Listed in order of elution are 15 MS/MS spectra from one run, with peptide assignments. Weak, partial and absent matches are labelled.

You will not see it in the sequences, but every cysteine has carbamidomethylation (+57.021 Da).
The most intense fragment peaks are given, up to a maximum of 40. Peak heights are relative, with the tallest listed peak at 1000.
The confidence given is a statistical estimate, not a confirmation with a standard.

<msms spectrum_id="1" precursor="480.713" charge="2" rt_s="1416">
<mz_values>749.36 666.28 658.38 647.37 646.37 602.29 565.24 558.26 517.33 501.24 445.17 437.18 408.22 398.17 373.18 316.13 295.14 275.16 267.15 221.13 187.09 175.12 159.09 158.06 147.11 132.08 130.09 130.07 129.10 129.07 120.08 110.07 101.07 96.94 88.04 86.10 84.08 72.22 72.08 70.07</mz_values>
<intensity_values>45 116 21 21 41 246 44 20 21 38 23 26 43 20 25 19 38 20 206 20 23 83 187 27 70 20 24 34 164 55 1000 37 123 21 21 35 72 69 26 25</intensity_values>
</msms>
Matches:
- FFTQM(ox)DR: 99%
PTMs: oxidation on M5; Intensity explained: 64%; Bonds covered: 4 of 6
Fragment annotation: 175.12 = y1; 437.18 = y3; 565.24 = y4; 666.28 = y5; 295.14 = b2; 373.18 = y3-CH4SO; 501.24 = y4-CH4SO; 602.29 = y5-CH4SO; 749.36 = y6-CH4SO; 398.17 = y6-H2O++; 267.15 = a2; 88.04 = D immonium; 101.07 = Q immonium; 120.08 = F immonium

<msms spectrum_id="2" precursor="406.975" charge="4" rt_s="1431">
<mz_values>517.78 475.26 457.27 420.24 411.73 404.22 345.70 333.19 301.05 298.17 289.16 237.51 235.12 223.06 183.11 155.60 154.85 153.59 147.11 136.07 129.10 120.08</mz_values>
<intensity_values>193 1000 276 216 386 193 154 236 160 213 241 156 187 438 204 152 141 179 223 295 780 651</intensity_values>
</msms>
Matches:
- RLHTSLNQTVAATGR: 90%
PTMs: none; Intensity explained: 39%; Bonds covered: 5 of 14
Fragment annotation: 333.19 = y3; 404.22 = y4; 475.26 = y5; 298.17 = b5++; 411.73 = b7++; 289.16 = b5-H2O++; 345.70 = b6-H2O++; 517.78 = b9-NH3++

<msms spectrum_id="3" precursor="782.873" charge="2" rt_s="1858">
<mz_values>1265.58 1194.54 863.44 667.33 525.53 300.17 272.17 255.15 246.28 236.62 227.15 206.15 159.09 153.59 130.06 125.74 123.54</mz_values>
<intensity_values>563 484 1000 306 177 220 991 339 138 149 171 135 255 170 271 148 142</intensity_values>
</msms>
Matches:
- WLAGGGCPVSGHNPR: 90%
PTMs: only the fixed ones; Intensity explained: 73%; Bonds covered: 5 of 14
Fragment annotation: 272.17 = y2; 667.33 = y6; 863.44 = y8; 1194.54 = y12; 1265.58 = y13; 300.17 = b2; 255.15 = y2-NH3; 159.09 = W immonium

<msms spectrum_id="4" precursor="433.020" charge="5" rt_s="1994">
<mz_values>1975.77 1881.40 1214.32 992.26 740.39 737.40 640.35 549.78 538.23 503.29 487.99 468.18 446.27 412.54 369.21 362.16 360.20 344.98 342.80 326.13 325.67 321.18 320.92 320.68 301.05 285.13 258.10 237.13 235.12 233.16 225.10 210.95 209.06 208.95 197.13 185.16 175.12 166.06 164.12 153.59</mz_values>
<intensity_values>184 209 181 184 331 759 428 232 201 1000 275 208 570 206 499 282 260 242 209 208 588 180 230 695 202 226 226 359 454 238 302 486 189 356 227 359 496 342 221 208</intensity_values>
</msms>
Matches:
- LVHGGSEVFHSHHPHGGTIR: 90%
PTMs: none; Intensity explained: 54%; Bonds covered: 7 of 19
Fragment annotation: 175.12 = y1; 446.27 = y4; 503.29 = y5; 640.35 = y6; 320.68 = y6++; 737.40 = y7; 369.21 = y7++; 549.78 = y10++; 412.54 = y11+++; 360.20 = y7-H2O++; 185.16 = a2; 225.10 = int. HS; 235.12 = int. HP; 237.13 = int. VH; 285.13 = int. FH; 362.16 = int. HSH

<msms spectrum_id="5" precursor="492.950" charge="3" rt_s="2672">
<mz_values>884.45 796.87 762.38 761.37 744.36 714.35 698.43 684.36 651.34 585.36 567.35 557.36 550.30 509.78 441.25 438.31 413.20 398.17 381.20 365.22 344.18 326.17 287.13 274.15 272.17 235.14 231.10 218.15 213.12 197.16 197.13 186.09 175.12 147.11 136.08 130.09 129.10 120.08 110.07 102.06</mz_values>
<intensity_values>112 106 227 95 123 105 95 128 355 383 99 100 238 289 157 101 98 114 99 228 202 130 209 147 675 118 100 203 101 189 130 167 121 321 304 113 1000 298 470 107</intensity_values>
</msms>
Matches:
- KILTEIQTGQFAK: 99%
PTMs: none; Intensity explained: 54%; Bonds covered: 7 of 12
Fragment annotation: 147.11 = y1; 218.15 = y2; 365.22 = y3; 550.30 = y5; 651.34 = y6; 585.36 = b5; 698.43 = b6; 129.10 = y1-H2O; 130.09 = y1-NH3; 762.38 = y7-NH3; 381.20 = y7-H2O++; 438.31 = b4-H2O; 567.35 = b5-H2O; 557.36 = a5; 287.13 = int. QTG; 326.17 = int. LTE-H2O; 344.18 = int. LTE; 102.06 = E immonium; 120.08 = F immonium

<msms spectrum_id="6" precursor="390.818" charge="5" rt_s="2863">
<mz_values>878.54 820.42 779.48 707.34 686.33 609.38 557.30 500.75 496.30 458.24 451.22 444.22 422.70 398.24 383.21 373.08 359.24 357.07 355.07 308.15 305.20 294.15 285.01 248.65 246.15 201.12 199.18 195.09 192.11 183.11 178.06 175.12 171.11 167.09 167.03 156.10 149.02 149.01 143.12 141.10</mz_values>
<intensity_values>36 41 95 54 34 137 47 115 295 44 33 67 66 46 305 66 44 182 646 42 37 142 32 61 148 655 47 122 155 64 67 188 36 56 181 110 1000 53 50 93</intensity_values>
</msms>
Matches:
- DIVGHPSHATGVGLLLHAR: 90%
PTMs: none; Intensity explained: 40%; Bonds covered: 7 of 18
Fragment annotation: 175.12 = y1; 246.15 = y2; 383.21 = y3; 192.11 = y3++; 496.30 = y4; 248.65 = y4++; 609.38 = y5; 305.20 = y5++; 779.48 = y7; 878.54 = y8; 201.12 = a2; 294.15 = int. VGH

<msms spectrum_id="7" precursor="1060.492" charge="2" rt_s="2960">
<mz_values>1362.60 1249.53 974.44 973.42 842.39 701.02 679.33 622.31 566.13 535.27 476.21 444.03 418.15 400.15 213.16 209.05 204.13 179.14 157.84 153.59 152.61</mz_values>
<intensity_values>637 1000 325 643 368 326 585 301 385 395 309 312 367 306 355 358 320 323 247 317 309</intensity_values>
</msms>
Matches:
- LVDSNTQIFEMYGSHGHGK: 99%
PTMs: none; Intensity explained: 59%; Bonds covered: 9 of 18
Fragment annotation: 204.13 = y2; 535.27 = y5; 622.31 = y6; 679.33 = y7; 842.39 = y8; 973.42 = y9; 1249.53 = y11; 1362.60 = y12; 213.16 = b2; 418.15 = int. DSNT

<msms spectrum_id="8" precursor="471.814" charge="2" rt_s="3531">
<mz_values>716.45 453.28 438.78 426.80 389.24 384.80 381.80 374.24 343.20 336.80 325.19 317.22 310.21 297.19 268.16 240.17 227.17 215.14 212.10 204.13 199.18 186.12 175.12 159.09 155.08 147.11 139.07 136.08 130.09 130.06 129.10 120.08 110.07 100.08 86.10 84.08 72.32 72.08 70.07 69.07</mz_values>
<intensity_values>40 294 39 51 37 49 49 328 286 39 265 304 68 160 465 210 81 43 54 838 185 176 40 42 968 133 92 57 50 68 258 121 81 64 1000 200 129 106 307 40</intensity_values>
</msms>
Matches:
- ILLTIIEK: 90%
PTMs: none; Intensity explained: 25%; Bonds covered: 3 of 7
Fragment annotation: 147.11 = y1; 389.24 = y3; 716.45 = y6; 227.17 = b2; 129.10 = y1-H2O; 130.09 = y1-NH3; 199.18 = a2; 84.08 = K-NH3 immonium; 86.10 = L/I immonium

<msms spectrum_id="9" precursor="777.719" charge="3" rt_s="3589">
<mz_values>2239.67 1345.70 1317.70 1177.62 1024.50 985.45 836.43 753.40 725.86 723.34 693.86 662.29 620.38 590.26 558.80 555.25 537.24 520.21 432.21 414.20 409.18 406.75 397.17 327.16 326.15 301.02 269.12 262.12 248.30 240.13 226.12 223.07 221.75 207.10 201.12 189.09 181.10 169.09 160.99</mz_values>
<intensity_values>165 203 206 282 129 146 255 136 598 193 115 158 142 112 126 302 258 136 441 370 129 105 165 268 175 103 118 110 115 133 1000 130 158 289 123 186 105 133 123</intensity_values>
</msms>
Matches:
- GPGGGTQPAPAPYRPPIGPMPQTS: 90%
PTMs: none; Intensity explained: 40%; Bonds covered: 8 of 23
Fragment annotation: 207.10 = y2; 432.21 = y4; 1024.50 = y10; 269.12 = b4; 326.15 = b5; 555.25 = b7; 723.34 = b9; 836.43 = b18++; 189.09 = y2-H2O; 414.20 = y4-H2O; 409.18 = b6-H2O; 537.24 = b7-H2O; 240.13 = int. APA; 327.16 = int. TQP

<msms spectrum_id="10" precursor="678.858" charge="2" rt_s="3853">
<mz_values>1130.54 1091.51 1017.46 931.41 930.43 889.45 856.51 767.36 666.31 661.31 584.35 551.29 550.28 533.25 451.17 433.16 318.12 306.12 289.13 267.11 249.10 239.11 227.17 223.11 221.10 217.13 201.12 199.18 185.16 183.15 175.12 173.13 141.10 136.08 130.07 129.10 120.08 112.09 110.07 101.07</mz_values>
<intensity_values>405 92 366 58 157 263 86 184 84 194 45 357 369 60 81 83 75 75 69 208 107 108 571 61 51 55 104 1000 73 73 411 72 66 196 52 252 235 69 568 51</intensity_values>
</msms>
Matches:
- IILSYTDYVNR: 99%
PTMs: none; Intensity explained: 53%; Bonds covered: 7 of 10
Fragment annotation: 175.12 = y1; 551.29 = y4; 666.31 = y5; 767.36 = y6; 930.43 = y7; 1017.46 = y8; 1130.54 = y9; 227.17 = b2; 199.18 = a2; 173.13 = int. LS-CO; 201.12 = int. LS; 112.09 = R-NH3 immonium; 136.08 = Y immonium

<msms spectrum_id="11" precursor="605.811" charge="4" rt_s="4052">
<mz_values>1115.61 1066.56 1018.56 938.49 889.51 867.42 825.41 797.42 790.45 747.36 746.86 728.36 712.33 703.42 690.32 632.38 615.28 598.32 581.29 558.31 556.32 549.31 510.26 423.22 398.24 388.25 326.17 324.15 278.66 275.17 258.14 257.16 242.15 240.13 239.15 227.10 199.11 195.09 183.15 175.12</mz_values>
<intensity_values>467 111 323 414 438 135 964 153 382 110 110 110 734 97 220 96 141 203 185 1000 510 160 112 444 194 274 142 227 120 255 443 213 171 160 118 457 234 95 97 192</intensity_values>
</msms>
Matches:
- HGDGAVTDRPEPFLTASIPGIGGR: 90%
PTMs: none; Intensity explained: 16%; Bonds covered: 5 of 23
Fragment annotation: 175.12 = y1; 556.32 = y6; 278.66 = y6++; 195.09 = b2; 690.32 = b13++; 746.86 = b14++; 1018.56 = y20-H2O++; 867.42 = b17-H2O++; 747.36 = b14++ isotope

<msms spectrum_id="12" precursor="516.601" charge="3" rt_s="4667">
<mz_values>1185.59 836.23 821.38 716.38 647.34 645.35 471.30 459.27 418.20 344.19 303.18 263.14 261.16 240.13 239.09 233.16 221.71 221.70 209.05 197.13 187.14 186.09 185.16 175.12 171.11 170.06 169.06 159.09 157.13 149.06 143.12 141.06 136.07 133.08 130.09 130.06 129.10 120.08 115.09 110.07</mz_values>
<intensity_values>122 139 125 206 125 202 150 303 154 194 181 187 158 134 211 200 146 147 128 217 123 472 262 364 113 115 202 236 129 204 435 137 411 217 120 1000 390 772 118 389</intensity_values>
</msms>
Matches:
- GQFITDAVAWGQVR: 90%
PTMs: none; Intensity explained: 29%; Bonds covered: 5 of 13
Fragment annotation: 175.12 = y1; 459.27 = y4; 645.35 = y5; 716.38 = y6; 186.09 = b2; 169.06 = b2-NH3; 120.08 = F immonium; 159.09 = W immonium

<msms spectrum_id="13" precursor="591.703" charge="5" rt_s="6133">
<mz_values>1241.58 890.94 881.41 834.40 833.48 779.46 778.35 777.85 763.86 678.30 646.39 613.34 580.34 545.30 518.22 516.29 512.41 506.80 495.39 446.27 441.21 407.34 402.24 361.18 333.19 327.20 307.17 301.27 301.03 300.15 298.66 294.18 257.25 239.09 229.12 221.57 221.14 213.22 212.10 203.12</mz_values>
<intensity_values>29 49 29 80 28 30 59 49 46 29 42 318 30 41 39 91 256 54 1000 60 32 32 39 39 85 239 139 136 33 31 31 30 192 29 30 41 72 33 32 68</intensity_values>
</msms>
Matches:
- SIDEMKDADELIGHILYLEGVPNVQR: 60%
Fragment annotation: 402.24 = y3; 516.29 = y4; 613.34 = y5; 307.17 = y5++; 777.85 = b14++; 834.40 = b15++; 890.94 = b16++; 298.66 = y5-NH3++; 300.15 = int. LEG; 778.35 = b14++ isotope

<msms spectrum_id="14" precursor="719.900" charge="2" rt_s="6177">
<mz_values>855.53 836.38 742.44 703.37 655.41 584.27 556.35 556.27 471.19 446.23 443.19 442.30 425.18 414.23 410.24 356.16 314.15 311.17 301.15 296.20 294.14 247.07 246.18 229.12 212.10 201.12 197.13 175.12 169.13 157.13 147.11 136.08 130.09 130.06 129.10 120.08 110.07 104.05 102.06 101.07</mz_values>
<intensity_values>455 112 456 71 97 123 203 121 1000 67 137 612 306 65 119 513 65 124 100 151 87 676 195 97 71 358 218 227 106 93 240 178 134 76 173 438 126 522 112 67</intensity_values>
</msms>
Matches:
- (pyro)-QLMDILSVNPVVK: 99%
PTMs: cyclisation to pyroglutamate on the N-terminus; Intensity explained: 74%; Bonds covered: 8 of 12
Fragment annotation: 147.11 = y1; 246.18 = y2; 442.30 = y4; 655.41 = y6; 742.44 = y7; 855.53 = y8; 356.16 = b3; 471.19 = b4; 584.27 = b5; 129.10 = y1-H2O; 130.09 = y1-NH3; 197.13 = a2; 556.27 = a5; 201.12 = int. LS; 212.10 = int. NP; 229.12 = int. DI; 247.07 = int. MD; 296.20 = int. PVV; 301.15 = int. SVN; 311.17 = int. VNP; 410.24 = int. VNPV; 414.23 = int. LSVN; 101.07 = Q immonium; 104.05 = M immonium

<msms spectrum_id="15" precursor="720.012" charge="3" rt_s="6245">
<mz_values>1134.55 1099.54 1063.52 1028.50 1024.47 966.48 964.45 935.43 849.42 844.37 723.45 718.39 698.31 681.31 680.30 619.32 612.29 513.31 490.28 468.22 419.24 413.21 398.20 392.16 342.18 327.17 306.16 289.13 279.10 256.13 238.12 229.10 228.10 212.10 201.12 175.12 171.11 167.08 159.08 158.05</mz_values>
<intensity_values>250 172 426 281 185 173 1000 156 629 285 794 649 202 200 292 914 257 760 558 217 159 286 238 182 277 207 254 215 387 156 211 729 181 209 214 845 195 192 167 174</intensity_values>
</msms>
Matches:
- TGSAFYAPSAAAVDMVEAIMR: 99%
PTMs: none; Intensity explained: 58%; Bonds covered: 12 of 20
Fragment annotation: 175.12 = y1; 306.16 = y2; 419.24 = y3; 490.28 = y4; 619.32 = y5; 718.39 = y6; 849.42 = y7; 964.45 = y8; 1063.52 = y9; 1134.55 = y10; 159.08 = b2; 698.31 = b7; 1024.47 = b11; 289.13 = y2-NH3; 228.10 = b3-H2O; 680.30 = b7-H2O; 935.43 = b10-H2O; 171.11 = int. AV; 238.12 = int. APS-H2O; 256.13 = int. APS; 327.17 = int. APSA; 398.20 = int. PSAAA

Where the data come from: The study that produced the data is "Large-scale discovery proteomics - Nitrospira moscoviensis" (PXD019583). The sample was prepared from Nitrospira moscoviensis. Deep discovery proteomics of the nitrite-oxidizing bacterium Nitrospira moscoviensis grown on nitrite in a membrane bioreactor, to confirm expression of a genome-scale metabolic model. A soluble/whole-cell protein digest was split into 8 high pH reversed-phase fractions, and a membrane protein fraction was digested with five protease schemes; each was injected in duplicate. enzyme=trypsin. Instrument: Q Exactive.